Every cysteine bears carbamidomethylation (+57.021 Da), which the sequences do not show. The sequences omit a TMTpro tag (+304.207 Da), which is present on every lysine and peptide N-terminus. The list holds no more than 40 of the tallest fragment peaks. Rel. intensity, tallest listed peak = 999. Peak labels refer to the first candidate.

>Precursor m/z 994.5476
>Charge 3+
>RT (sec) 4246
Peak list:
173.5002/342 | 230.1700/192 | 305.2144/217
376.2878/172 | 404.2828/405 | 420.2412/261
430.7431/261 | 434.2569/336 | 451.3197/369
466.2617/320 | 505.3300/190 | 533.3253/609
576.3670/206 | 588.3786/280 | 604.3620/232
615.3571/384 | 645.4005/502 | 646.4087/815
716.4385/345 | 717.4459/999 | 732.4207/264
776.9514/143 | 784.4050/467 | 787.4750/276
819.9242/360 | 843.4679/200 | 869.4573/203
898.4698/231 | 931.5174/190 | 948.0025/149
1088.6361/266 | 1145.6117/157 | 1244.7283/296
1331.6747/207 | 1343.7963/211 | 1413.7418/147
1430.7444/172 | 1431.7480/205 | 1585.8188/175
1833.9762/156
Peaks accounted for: 451.3197 (y1 +K); 588.3786 (y2 +H); 645.4005 (y3 +G); 716.4385 (y4 +A); 787.4750 (y5 +A); 1088.6361 (y8 +STL); 1244.7283 (y10 +GV); 1343.7963 (y11 +V); 434.2569 (b1 +E); 533.3253 (b2 +V); 604.3620 (b3 +A); 732.4207 (b4 +Q); 931.5174 (b6 +QA); 1145.6117 (b8 +VD); 1331.6747 (b10 +AD); 1430.7444 (b11 +V); 784.4050 (b12²⁺ +H); 819.9242 (b13²⁺ +A); 869.4573 (b14²⁺ +V); 505.3300 (a2); 576.3670 (a3); 305.2144 (whole tag); 1431.7480 (b11 iso1)
Proposed peptides: {"EVAQQAVDADVHAVGVSTLAAGHK": "very strong, 99%"}
Chemical formula: C117[13C]14H215N33[15N]4O41 | Monoisotopic mass: 2980.6227 Da | Matched intensity: 55% | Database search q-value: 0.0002 | Protein match: Methylmalonyl-CoA mutase, mitochondrial (Mmut, D3ZKG1) | Organism: Rattus norvegicus | Precursor neutral mass: 2980.621 Da

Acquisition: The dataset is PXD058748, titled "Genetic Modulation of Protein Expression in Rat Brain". The sample originates from Rattus norvegicus. The peptides come from proteins digested with trypsin. Fragmentation: HCD; instrument: Orbitrap Fusion.